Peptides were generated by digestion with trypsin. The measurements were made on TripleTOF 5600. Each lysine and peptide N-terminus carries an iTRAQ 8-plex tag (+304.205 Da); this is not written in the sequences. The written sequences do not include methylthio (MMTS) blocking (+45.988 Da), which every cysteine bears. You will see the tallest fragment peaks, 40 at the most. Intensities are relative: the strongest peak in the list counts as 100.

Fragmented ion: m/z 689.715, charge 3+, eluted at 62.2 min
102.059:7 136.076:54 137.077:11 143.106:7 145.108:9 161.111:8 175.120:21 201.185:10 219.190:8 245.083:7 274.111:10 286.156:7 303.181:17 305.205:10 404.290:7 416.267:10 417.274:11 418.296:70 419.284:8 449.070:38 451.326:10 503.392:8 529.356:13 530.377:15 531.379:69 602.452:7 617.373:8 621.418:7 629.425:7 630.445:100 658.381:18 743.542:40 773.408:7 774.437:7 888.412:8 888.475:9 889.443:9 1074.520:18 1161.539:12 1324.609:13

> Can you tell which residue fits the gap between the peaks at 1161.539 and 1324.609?
The step is 163.070; tyrosine (Y) has residue mass 163.063 and matches it.

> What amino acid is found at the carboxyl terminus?
Residue: arginine (R).

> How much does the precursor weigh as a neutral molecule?
Taking the proton mass 1.00728 off the m/z and then multiplying by 3 gives 2066.123 Da.

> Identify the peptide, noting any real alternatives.
* LLVLYSGEDDELLQR 99%

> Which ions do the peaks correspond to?
136.08 is imm. Y, 137.08 is imm. Y 13C, 175.12 is y1, 286.16 is y2-NH3, 303.18 is y2, 416.27 is y3, 418.30 is b1, 503.39 is a2, 529.36 is y4, 531.38 is b2, 602.45 is a3, 630.45 is b3, 658.38 is y5, 743.54 is b4, 773.41 is y6, 1074.52 is y9, 1161.54 is y10, 1324.61 is y11